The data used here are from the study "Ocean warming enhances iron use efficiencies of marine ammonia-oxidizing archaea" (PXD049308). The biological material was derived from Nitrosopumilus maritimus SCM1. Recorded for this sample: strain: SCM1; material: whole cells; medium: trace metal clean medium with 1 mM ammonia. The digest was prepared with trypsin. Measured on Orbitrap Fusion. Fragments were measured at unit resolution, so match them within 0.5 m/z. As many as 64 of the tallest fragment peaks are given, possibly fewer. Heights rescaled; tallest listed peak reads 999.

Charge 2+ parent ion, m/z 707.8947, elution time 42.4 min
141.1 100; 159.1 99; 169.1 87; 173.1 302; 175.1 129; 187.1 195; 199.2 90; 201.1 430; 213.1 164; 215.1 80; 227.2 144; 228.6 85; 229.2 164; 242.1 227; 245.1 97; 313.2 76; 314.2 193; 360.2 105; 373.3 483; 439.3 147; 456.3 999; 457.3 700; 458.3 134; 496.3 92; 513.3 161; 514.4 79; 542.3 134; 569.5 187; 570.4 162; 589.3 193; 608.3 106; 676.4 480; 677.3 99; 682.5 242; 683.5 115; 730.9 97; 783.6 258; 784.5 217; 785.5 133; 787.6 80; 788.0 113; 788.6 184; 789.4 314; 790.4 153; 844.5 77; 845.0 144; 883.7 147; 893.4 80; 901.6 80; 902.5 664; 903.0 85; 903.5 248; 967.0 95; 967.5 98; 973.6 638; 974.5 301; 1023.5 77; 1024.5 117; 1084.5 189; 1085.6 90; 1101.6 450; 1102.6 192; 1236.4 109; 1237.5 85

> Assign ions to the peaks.
173.1 (a2+), 201.1 (b2+), 314.2 (b3+), 373.3 (y3+), 496.3 (b5-NH3+), 513.3 (b5+), 589.3 (y5+), 608.3 (b6-H2O+ or y11++), 676.4 (y6+), 677.3 (y6+ M+1), 789.4 (y7+), 790.4 (y7+ M+1), 902.5 (y8+), 973.6 (y9+), 974.5 (y9+ M+1), 1101.6 (y10+), 1102.6 (y10+ M+1)

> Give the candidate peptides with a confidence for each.
SLIQAILSSEPEK [0.99]

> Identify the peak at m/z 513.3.
m/z 513.3 = b5+; the first 5 residues (SLIQA), charge 1+.